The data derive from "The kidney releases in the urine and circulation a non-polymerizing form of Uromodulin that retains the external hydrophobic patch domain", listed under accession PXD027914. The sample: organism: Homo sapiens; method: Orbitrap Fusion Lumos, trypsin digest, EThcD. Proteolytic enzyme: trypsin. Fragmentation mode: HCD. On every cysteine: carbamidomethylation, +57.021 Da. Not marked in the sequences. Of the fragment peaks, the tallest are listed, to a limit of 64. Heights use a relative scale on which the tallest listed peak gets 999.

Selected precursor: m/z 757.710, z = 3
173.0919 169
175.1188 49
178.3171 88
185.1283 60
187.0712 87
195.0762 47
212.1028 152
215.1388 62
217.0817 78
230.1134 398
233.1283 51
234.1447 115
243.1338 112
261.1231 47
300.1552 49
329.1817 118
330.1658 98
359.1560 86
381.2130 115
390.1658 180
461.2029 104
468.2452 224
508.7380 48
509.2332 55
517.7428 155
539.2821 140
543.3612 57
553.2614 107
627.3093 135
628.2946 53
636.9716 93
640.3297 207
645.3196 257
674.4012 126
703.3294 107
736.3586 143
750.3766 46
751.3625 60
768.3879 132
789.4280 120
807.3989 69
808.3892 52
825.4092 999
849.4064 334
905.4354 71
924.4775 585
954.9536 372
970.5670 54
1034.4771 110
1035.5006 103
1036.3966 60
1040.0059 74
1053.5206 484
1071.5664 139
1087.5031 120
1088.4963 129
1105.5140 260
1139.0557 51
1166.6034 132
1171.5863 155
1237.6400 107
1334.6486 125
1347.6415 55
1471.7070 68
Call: TQVTNTPYEALEVGQTASFSK - 99%
Chemical formula: C99H155N25O36
Calculated mass: 2270.1067 Da
Intensity explained: 67%
Cleavages seen: 15 of 20
Precursor neutral mass: 2270.108 Da
Residues whose order the peaks leave open: T1-Q2, T4-T6, P7-Y8, S20-K21
Annotated peaks: 234.14: y_2, 381.21: y_3, 468.25: y_4, 539.28: y_5, 640.33: y_6, 768.39: y_7, 825.41: y_8, 924.48: y_9, 1053.52: y_10, 1166.60: y_11, 1237.64: y_12, 230.11: b_2, 329.18: b_3, 645.32: b_6, 905.44: b_8, 1034.48: b_9, 1105.51: b_10, 1347.64: b_12, 750.38: y_7-H2O, 751.36: y_7-NH3, 807.40: y_8-H2O, 808.39: y_8-NH3, 1035.50: y_10-H2O, 212.10: b_2-H2O, 627.31: b_6-H2O, 628.29: b_6-NH3, 1087.50: b_10-H2O, 1088.50: b_10-NH3, 185.13: internal-AL, 215.14: internal-LE-CO, 233.13: internal-PY-CO, 243.13: internal-LE, 261.12: internal-PY, 390.17: internal-PYE, 461.20: internal-PYEA, 703.33: internal-PYEALE
Likely interfering peptide: TAGELGM(ox)TNSHFMNPTGLPNPEHYSSAHDMAILAR (5+), giving 173.09: b_2, 175.12: y_1, 359.16: b_4, 543.36: y_5, 674.40: y_6, 789.43: y_7, 1171.59: y_11, 1334.65: y_12, 1471.71: y_13